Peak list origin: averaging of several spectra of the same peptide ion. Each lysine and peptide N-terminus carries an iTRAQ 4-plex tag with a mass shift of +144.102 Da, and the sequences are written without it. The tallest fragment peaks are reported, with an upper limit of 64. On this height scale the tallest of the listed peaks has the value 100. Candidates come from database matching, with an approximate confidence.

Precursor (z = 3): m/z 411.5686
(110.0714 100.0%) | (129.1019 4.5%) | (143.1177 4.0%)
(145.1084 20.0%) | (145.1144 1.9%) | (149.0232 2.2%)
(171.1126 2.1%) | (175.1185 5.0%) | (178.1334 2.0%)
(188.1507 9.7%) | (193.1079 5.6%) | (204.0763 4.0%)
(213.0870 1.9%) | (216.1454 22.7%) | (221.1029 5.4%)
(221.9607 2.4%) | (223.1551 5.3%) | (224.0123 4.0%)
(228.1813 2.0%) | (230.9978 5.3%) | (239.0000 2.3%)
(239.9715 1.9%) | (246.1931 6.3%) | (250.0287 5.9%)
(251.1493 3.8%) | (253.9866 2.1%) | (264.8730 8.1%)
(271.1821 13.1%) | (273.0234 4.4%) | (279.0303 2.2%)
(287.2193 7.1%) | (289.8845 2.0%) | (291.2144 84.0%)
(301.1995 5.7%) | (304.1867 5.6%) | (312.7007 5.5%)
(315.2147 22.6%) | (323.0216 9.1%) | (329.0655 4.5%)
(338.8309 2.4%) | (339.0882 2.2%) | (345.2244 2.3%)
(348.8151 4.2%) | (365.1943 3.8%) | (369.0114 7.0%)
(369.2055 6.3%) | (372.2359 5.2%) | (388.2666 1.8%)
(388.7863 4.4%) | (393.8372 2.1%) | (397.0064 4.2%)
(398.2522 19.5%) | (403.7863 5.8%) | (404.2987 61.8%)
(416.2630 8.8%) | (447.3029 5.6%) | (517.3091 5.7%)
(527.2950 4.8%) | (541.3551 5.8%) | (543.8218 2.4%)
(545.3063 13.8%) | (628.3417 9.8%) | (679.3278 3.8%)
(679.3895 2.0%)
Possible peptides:
1) AVTEM(+15.99)HLK (0.99)
Calculated mass: 1231.6838 Da
Bond coverage: 7 of 7
Explained peaks:
291.2144	y1
404.2987	y2
541.3551	y3
271.1821	y3 2+
216.1454	b1
315.2147	b2
416.2630	b3
545.3063	b4
398.2522	b3-H2O
527.2950	b4-H2O
628.3417	b5-CH4SO
188.1507	a1
287.2193	a2
388.2666	a3
517.3091	a4
223.1551	int HL-CO
251.1493	int HL
110.0714	Imm-H
145.1084	tag ion

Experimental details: Organism(s): Plasmodium falciparum. The technique used to fragment the peptides was HCD.